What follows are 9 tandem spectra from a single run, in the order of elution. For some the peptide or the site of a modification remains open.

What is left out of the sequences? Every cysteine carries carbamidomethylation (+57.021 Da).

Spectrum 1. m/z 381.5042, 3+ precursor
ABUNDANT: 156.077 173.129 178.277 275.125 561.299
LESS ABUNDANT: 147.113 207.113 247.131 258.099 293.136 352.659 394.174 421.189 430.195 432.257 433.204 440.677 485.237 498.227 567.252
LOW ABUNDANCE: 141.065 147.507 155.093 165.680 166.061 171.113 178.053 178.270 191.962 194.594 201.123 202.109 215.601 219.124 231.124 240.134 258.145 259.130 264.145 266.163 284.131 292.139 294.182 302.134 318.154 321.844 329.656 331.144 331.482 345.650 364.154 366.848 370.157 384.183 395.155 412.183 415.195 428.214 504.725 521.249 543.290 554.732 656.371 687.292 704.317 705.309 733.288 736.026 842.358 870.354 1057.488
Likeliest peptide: no reliable match

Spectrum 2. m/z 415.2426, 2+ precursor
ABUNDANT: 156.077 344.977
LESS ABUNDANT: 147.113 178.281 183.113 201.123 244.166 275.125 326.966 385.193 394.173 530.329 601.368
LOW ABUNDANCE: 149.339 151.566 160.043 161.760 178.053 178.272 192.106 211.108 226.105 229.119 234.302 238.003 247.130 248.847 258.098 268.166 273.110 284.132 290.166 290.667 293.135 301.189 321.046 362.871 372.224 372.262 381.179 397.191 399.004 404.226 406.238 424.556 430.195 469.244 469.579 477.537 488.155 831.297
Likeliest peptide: EVASAKPK
Certainty: moderate, 70%
Labelled peaks:
147.113 y1
201.123 a2
211.108 b2-H2O
229.119 b2
244.166 y2
301.189 y6(2+)
372.262 y3
406.238 prec-H2O(2+)
530.329 y5
601.368 y6

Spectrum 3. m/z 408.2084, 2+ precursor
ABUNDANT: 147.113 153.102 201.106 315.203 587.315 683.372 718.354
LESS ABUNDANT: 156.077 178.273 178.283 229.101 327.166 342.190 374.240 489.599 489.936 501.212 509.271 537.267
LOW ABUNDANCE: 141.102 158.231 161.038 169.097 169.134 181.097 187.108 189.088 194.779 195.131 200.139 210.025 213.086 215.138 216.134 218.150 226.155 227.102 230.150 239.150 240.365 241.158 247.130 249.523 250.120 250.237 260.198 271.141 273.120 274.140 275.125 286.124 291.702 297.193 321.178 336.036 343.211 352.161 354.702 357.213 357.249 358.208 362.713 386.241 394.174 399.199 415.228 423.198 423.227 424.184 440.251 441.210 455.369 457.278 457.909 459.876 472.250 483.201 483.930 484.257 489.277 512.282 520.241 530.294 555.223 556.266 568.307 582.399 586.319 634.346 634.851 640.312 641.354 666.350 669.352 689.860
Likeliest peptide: unassigned

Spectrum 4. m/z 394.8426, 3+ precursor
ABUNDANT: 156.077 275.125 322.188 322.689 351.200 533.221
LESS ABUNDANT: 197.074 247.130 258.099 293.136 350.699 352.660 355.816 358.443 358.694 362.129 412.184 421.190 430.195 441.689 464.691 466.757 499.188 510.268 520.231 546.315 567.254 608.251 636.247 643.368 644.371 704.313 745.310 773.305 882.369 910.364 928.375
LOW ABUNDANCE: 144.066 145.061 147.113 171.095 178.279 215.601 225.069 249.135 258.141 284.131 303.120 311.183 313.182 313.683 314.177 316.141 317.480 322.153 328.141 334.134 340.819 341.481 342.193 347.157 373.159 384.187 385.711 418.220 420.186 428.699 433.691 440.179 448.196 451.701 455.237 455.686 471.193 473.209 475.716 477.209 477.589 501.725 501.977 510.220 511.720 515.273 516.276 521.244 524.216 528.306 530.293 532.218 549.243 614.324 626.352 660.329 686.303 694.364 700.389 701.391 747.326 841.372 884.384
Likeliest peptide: no peptide assigned

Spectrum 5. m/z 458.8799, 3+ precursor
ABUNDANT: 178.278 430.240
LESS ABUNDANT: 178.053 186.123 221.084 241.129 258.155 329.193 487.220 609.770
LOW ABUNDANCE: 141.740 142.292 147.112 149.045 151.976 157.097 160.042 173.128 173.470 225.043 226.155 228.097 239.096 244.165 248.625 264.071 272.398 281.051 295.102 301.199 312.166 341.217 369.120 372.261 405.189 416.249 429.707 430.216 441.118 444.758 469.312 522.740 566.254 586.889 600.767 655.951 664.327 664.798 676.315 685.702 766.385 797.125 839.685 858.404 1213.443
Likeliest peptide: not identified

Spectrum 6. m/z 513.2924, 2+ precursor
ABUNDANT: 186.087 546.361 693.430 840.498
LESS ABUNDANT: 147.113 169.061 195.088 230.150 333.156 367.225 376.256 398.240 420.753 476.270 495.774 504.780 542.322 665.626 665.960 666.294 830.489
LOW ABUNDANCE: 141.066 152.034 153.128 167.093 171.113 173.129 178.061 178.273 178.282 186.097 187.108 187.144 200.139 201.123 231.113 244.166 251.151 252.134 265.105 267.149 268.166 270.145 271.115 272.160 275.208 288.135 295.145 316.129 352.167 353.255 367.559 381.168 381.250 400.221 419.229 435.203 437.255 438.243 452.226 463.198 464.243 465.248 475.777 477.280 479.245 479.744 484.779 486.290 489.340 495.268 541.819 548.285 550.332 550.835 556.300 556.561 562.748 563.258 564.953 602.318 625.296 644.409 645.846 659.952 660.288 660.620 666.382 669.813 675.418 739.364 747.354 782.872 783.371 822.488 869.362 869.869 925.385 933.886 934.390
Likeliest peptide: no confident match

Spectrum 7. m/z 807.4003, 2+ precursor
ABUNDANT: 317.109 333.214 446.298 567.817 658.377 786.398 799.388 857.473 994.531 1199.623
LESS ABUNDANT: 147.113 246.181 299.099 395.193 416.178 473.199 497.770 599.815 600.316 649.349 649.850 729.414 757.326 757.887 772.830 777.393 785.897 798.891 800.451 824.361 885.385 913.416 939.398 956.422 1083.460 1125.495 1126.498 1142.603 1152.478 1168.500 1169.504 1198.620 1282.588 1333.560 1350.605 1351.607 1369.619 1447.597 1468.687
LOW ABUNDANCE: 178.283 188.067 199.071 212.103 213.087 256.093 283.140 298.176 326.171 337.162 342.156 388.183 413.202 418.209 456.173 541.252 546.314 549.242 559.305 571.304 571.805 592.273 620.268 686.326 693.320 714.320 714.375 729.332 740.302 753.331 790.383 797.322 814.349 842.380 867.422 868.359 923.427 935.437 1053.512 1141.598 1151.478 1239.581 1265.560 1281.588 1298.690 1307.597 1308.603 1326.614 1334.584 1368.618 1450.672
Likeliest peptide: no confident match

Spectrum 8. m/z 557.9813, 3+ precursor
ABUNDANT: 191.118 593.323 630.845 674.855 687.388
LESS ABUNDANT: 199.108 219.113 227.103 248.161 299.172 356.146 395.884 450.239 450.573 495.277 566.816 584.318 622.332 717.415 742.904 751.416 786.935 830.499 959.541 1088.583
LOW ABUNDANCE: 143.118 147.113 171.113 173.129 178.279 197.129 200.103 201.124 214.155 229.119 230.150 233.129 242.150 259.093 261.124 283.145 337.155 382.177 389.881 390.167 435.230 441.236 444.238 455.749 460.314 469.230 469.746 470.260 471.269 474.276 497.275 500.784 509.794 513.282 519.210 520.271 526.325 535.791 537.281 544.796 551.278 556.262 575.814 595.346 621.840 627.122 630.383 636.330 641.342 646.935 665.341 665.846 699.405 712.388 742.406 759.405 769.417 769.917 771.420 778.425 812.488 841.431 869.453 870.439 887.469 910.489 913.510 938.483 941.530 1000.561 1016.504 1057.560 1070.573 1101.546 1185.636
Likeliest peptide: VAQIQNAGLGEFRIR
Certainty: very high, 98%
Labelled peaks:
143.118 a2
171.113 b2
242.150 int AGL
299.172 b3
474.276 y8(2+)
500.784 y9-H2O(2+)
509.794 y9(2+)
566.816 y10(2+)
621.840 y11-H2O(2+)
622.332 y11-NH3(2+)
630.845 y11(2+)
687.388 y12(2+)
742.406 y13-H2O(2+)
742.904 y13-NH3(2+)
751.416 y13(2+)
778.425 y14-NH3(2+)
786.935 y14(2+)
1000.561 y9-H2O

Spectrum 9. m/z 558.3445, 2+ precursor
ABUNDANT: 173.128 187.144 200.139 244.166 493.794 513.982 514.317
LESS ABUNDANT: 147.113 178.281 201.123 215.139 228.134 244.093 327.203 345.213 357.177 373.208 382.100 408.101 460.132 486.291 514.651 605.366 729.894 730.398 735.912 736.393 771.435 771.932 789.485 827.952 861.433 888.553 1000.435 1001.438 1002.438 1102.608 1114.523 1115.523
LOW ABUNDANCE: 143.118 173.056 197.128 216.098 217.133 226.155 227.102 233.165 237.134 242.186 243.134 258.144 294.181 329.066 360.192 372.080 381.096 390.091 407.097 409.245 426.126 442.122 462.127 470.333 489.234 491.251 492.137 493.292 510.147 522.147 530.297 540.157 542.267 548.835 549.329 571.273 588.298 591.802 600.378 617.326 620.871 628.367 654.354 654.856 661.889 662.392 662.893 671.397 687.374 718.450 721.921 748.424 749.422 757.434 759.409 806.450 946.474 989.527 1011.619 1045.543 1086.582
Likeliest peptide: no confident match

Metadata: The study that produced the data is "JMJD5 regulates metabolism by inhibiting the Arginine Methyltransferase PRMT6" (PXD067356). Species in the dataset: Homo sapiens and Mus musculus. The study asks how the dioxygenase JMJD5 acts on its targets and identifies arginine hydroxylation of ISY1, which then inhibits PRMT6. These runs analyse ISY1 in the presence of wild-type or catalytically dead JMJD5, in triplicate, presumably to detect the JMJD5-dependent hydroxylation. Digested with trypsin. Data were collected with HCD fragmentation on Orbitrap Fusion Lumos.